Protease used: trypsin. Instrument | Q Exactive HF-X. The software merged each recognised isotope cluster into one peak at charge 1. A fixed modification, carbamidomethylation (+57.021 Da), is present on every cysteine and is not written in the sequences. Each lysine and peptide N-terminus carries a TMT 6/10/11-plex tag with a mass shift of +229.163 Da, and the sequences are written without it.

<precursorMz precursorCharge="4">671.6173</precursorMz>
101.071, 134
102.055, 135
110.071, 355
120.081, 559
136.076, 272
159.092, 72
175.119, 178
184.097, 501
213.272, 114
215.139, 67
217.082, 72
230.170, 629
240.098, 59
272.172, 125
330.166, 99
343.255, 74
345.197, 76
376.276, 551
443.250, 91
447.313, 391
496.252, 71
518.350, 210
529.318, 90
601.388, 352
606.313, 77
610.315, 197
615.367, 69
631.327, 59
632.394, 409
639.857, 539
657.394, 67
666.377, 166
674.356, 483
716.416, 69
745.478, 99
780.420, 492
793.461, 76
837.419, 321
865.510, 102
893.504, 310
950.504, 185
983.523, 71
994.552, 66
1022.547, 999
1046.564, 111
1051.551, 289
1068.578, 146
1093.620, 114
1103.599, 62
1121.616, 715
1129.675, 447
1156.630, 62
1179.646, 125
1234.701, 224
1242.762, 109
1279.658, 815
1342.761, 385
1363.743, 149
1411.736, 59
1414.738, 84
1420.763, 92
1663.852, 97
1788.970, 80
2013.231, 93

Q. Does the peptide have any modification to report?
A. No modification to report.

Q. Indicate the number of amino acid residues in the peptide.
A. It contains 20 residues.

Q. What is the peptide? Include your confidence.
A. LGEHNIEVLEGNEQFINAAK [almost certain]

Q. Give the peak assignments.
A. 101.071 (immonium Q), 102.055 (immonium E), 110.071 (immonium H), 120.081 (immonium F), 230.170 (tag ion), 343.255 (b1+), 376.276 (y1+), 447.313 (y2+), 518.350 (y3+), 529.318 (b3+), 615.367 (y4-NH3+), 632.394 (y4+), 666.377 (b4+), 745.478 (y5+), 780.420 (b5+), 865.510 (a6+), 893.504 (b6+), 994.552 (a7+), 1022.547 (b7+), 1093.620 (a8+), 1103.599 (b8-H2O+), 1121.616 (b8+), 1234.701 (b9+), 1363.743 (b10+), 1420.763 (b11+), 1663.852 (b13+)

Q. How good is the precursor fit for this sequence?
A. Theoretical m/z = 671.6168, thus error = +0.7 ppm.

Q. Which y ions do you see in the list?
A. y1, y2, y3, y4 and y5.